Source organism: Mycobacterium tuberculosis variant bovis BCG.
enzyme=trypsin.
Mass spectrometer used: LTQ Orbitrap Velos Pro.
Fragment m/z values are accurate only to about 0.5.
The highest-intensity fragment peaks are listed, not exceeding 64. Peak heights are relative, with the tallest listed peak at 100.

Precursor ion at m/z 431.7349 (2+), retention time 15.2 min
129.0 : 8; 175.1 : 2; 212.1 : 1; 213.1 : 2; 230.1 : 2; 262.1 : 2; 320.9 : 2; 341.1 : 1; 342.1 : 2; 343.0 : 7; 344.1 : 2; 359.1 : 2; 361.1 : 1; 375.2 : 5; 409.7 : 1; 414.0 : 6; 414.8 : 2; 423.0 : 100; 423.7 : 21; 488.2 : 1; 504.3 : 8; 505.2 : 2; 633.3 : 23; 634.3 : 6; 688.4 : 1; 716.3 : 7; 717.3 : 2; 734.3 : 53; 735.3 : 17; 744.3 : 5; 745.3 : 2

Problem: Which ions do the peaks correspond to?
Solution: 175.1 = y1+ +R | 262.1 = y2+ +S | 375.2 = y3+ +L | 504.3 = y4+ +E | 633.3 = y5+ +E | 734.3 = y6+ +T | 230.1 = b2+ +KT | 359.1 = b3+ +E | 488.2 = b4+ +E | 716.3 = y6-H2O+ | 212.1 = b2-H2O+ | 213.1 = b2-NH3+ | 342.1 = b3-NH3+ | 423.0 = prec-H2O++ | 423.7 = prec-NH3++ | 505.2 = y4+ isotope | 634.3 = y5+ isotope | 735.3 = y6+ isotope

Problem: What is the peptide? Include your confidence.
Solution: {"KTEELSR": 0.99}

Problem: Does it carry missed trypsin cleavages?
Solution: Yes, 1; the enzyme did not cut after K1.

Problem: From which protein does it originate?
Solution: Putative lipoprotein LprB (lprB, P9WK53), residues 110 to 116.

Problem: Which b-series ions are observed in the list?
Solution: b2, b3 and b4.